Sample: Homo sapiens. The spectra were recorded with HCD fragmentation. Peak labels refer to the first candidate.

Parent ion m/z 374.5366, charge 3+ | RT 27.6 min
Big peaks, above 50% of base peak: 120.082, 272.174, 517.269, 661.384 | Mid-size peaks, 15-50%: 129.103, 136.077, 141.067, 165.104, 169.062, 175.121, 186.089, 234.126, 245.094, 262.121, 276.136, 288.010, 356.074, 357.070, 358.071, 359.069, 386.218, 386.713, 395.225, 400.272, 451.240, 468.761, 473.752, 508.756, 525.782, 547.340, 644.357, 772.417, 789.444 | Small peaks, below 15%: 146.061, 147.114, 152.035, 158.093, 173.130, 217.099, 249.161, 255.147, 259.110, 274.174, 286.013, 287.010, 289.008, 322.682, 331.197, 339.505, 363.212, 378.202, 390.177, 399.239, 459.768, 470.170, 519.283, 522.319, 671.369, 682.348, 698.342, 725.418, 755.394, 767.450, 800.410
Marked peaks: 175.121 = y1, 272.174 = y2, 400.272 = y3, 547.340 = y4, 274.174 = y4(2+), 661.384 = y5, 331.197 = y5(2+), 789.444 = y6, 395.225 = y6(2+), 468.761 = y7(2+), 525.782 = y8(2+), 186.089 = b2, 255.147 = y2-NH3, 644.357 = y5-NH3, 322.682 = y5-NH3(2+), 772.417 = y6-NH3, 386.713 = y6-NH3(2+), 517.269 = y8-NH3(2+), 169.062 = b2-NH3, 158.093 = a2, 234.126 = int NF-CO, 262.121 = int NF, 276.136 = int FQ, 120.082 = F immonium
Best match: ANFQNFKPR (prob. 0.99)
Modifications: none
Calculated mass: 1120.5778 Da
Mass error: +9.1 ppm
Bonds covered: 8 of 8
Protein: Hypoxia-inducible factor 1-alpha inhibitor (HIF1AN, Q9NWT6)
Protein's organism: Homo sapiens
Observed mass: 1120.588 Da